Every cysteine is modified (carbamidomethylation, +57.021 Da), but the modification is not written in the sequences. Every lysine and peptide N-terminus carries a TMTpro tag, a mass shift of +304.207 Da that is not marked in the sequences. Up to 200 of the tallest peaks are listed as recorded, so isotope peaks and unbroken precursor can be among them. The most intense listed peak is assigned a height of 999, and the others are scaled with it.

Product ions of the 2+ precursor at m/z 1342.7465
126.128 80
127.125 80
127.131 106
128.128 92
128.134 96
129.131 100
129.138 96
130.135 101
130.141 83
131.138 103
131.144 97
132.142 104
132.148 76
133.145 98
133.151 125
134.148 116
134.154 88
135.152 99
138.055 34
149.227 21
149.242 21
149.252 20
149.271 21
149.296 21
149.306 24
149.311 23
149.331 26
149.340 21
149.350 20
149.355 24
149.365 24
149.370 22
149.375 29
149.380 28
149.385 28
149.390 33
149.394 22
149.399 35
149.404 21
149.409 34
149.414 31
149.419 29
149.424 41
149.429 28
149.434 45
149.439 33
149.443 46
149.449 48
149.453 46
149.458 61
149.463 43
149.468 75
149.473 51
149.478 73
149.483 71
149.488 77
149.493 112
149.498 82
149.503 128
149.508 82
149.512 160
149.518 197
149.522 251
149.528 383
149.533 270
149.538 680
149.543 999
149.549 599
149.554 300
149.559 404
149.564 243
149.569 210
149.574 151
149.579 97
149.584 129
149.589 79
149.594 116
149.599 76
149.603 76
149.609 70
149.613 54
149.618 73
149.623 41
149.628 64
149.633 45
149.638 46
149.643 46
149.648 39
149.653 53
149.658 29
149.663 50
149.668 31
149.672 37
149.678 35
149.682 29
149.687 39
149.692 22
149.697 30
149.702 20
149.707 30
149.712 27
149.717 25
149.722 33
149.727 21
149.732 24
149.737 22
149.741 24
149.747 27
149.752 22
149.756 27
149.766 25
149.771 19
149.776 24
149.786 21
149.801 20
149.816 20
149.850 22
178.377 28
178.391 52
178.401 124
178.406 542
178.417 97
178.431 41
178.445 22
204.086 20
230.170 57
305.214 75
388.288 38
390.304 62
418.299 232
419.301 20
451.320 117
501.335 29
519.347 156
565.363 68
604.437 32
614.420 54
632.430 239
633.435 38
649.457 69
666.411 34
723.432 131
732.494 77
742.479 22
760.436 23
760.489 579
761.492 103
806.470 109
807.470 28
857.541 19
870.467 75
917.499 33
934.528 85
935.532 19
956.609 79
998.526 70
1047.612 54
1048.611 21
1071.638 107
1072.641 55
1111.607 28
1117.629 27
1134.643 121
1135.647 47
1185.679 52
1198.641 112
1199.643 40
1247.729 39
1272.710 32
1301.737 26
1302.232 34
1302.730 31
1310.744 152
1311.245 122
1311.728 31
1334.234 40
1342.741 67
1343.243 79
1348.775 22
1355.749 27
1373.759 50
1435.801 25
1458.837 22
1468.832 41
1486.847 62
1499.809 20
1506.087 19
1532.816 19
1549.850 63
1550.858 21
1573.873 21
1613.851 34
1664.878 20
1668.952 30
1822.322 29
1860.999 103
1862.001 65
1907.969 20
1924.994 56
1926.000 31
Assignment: LTLQPVDNSTISLQM(ox)GTNK - secure
Monoisotopic mass: 2683.4712 Da
Share of listed intensity explained: 39%
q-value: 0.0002
Protein match: Calponin-3 (CNN3, Q15417)
Protein positions: 233-251
Organism: Homo sapiens
Neutral mass: 2683.478 Da
Assigned peaks: {"126.128": "tag reporter", "127.125": "tag reporter", "127.131": "tag reporter", "128.128": "tag reporter", "128.134": "tag reporter", "129.131": "tag reporter", "129.138": "tag reporter", "130.135": "tag reporter", "130.141": "tag reporter", "131.138": "tag reporter", "131.144": "tag reporter", "132.142": "tag reporter", "132.148": "tag reporter", "133.145": "tag reporter", "133.151": "tag reporter", "134.148": "tag reporter", "134.154": "tag reporter", "135.152": "tag reporter", "305.214": "cleaved tag", "390.304": "a(1)+", "418.299": "b(1)+", "419.301": "b(1)+ isotope", "451.320": "y(1)+", "501.335": "b(2)-H2O+", "519.347": "b(2)+", "565.363": "y(2)+", "604.437": "a(3)+", "614.420": "b(3)-H2O+", "632.430": "b(3)+", "633.435": "b(3)+ isotope", "666.411": "y(3)+", "723.432": "y(4)+", "732.494": "a(4)+", "742.479": "b(4)-H2O+", "760.489": "b(4)+", "761.492": "b(4)+ isotope", "806.470": "y(5)-CH4SO+", "807.470": "y(5)-CH4SO+ isotope", "857.541": "b(5)+", "870.467": "y(5)+", "934.528": "y(6)-CH4SO+", "935.532": "y(6)-CH4SO+ isotope", "956.609": "b(6)+", "998.526": "y(6)+", "1047.612": "y(7)-CH4SO+", "1048.611": "y(7)-CH4SO+ isotope", "1071.638": "b(7)+", "1072.641": "b(7)+ isotope", "1111.607": "y(7)+", "1134.643": "y(8)-CH4SO+", "1135.647": "y(8)-CH4SO+ isotope", "1185.679": "b(8)+", "1198.641": "y(8)+", "1199.643": "y(8)+ isotope", "1247.729": "y(9)-CH4SO+", "1272.710": "b(9)+", "1310.744": "parent-CH4SO++", "1311.245": "parent-CH4SO++ isotope", "1311.728": "y(9)+", "1334.234": "parent-NH3++", "1342.741": "parent++", "1343.243": "parent++ isotope", "1348.775": "y(10)-CH4SO+", "1355.749": "b(10)-H2O+", "1373.759": "b(10)+", "1435.801": "y(11)-CH4SO+", "1468.832": "b(11)-H2O+", "1486.847": "b(11)+", "1499.809": "y(11)+", "1549.850": "y(12)-CH4SO+", "1550.858": "y(12)-CH4SO+ isotope", "1573.873": "b(12)+", "1613.851": "y(12)+", "1664.878": "y(13)-CH4SO+", "1668.952": "b(13)-H2O+", "1860.999": "y(15)-CH4SO+", "1862.001": "y(15)-CH4SO+ isotope", "1907.969": "y(15)-NH3+", "1924.994": "y(15)+", "1926.000": "y(15)+ isotope"}

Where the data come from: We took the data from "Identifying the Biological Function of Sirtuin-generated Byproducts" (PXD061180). The sample is from Homo sapiens. Sample details: strain: HCT116; material: cell lysate; extract: soluble fraction after 48-58 °C heat gradient; multiplexed treatments: water control, O-acetyl-ADP-ribose, ADP-ribose, nicotinamide, NAD, AMP (1 mM each). Protease for the digest: trypsin. The fragmentation method was HCD, and the measurements were made on Orbitrap Fusion Lumos.